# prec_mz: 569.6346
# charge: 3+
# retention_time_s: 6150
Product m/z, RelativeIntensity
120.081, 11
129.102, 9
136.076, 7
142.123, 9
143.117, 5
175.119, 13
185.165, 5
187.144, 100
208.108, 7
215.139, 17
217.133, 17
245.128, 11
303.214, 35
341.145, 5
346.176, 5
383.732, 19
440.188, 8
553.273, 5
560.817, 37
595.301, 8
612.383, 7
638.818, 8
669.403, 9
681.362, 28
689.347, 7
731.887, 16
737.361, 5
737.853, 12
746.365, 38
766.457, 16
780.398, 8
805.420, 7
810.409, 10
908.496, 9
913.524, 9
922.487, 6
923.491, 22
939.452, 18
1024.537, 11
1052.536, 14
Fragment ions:
y1: 175.12
y6: 780.40
y7: 908.50
y11++: 681.36
y12++: 731.89
y13++: 805.42
b2: 245.13
b3: 346.18
a2: 217.13
internal PNE: 341.15
imm F: 120.08
What it could be:
* PFTPNEIKNKEFSR, probability 0.90
Modified residues: none | Calculated monoisotopic mass: 1705.8788 Da | Precursor mass error: +1.9 ppm | Explained intensity: 22% | Bonds covered: 6 of 13 | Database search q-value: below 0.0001 | Precursor neutral mass: 1705.882 Da
Probably co-isolated: QPFPGPGLGIR (2+), giving y6 612.38, y7 669.40, y8 766.46, y9 913.52

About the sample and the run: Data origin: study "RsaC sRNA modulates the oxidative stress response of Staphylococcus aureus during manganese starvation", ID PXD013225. The sample analysed here came from Staphylococcus aureus. Sample details: material: cytoplasmic proteins; method: label-free nanoLC-MS/MS. The peptides come from proteins digested with trypsin.